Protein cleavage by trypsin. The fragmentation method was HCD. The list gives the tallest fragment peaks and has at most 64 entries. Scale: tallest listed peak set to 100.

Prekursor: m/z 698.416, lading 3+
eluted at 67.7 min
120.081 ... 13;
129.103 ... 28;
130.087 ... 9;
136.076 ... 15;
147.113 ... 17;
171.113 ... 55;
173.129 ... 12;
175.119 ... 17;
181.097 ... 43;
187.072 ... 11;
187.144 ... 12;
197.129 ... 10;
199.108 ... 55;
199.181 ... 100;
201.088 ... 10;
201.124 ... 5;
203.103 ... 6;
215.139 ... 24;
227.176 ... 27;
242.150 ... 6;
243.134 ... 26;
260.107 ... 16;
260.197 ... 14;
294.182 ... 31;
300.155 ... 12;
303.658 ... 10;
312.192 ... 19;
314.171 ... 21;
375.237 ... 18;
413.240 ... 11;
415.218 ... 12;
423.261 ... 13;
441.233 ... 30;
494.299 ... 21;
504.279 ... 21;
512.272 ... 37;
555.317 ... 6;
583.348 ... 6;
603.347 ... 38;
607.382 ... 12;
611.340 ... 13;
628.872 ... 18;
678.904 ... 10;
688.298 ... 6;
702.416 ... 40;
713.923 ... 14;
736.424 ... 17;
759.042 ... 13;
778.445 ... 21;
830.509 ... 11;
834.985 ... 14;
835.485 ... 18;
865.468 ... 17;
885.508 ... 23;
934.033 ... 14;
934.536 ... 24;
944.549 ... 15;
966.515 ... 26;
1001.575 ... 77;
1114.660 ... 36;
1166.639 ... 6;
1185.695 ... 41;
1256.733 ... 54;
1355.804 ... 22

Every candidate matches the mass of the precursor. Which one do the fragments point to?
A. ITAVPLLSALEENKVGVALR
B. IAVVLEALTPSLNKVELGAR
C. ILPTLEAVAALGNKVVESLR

The peptide is ILPTLEAVAALGNKVVESLR (C). Matching the b and y ions to the spectrum gives 2 for A, 1 for B and 19 for C.

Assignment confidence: 99%
What each peak is:
171.113,internal AV
173.129,internal SL-CO
175.119,y1
181.097,internal PT-H2O
187.144,internal TL-CO
197.129,internal TL-H2O
199.108,internal PT
199.181,a2
201.088,internal EA
201.124,internal SL
215.139,internal TL
227.176,b2
242.150,internal AVA
243.134,internal LE
294.182,internal LPT-H2O
312.192,internal LPT
314.171,internal LEA
375.237,y3
413.240,internal LEAV
415.218,internal TLEA
441.233,internal PTLE
504.279,y4
512.272,internal PTLEA
603.347,y5
611.340,internal PTLEAV
628.872,y12++
702.416,y6
713.923,y14++
778.445,y15++
830.509,y7
834.985,y16++
835.485,y16++ 13C
885.508,y17++
934.033,y18++
934.536,y18++ 13C
944.549,y8
1001.575,y9
1114.660,y10
1185.695,y11
1256.733,y12
1355.804,y13
Probably mixed in: ADLEMQIESLTEELAYLK, 3+, precursor 699.35. Ions: y1 147.113, b2 187.072, y2 260.197, b3 300.155, y3 423.261, y4 494.299, y5 607.382, b6 688.298, y6 736.424, y7 865.468, y8 966.515, y10 1166.639